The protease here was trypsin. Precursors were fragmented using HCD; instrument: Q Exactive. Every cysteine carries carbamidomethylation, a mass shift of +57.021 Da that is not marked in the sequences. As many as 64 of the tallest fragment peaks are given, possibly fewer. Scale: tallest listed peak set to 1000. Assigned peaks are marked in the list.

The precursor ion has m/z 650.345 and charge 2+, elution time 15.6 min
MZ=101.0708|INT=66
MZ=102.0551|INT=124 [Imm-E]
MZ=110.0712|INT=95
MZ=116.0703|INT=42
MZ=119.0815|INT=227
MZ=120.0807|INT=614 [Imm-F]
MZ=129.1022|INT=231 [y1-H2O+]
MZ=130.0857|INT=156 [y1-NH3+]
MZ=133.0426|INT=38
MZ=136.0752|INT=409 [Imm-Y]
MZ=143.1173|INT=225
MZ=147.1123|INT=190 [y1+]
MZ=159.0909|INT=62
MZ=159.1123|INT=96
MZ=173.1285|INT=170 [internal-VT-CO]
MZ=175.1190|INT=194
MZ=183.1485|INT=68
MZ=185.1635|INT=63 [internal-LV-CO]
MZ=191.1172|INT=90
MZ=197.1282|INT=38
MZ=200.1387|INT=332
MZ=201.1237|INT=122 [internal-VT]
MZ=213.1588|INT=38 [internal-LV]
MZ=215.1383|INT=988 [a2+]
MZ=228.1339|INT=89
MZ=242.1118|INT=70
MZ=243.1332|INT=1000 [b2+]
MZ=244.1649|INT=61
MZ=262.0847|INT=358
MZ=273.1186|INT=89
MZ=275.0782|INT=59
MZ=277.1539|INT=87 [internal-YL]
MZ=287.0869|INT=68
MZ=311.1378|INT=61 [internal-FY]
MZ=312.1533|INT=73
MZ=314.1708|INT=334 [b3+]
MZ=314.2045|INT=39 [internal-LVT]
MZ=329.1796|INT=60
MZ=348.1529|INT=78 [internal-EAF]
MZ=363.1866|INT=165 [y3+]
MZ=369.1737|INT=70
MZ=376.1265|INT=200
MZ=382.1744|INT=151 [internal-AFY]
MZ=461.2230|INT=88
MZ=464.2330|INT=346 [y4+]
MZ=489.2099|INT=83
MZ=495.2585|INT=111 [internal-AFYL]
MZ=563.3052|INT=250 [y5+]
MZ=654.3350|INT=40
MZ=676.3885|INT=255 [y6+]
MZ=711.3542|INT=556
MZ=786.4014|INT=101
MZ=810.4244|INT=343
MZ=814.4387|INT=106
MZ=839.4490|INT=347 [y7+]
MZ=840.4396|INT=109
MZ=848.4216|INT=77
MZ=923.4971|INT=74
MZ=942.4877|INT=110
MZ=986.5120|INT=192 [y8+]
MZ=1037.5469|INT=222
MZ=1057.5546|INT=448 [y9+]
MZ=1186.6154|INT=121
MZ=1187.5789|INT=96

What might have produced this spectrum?
#1 IEAFYLVTSEK [0.99]

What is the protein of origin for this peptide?
Tim44-like domain-containing protein (DDB_G0267644, Q55GJ5, Dictyostelium discoideum), residues 314 to 324.

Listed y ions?
y1, y3, y4, y5, y6, y7, y8 and y9.

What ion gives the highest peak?
m/z 243.1332 = b2+; the first 2 residues (IE), charge 1+.

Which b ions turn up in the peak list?
b2 and b3.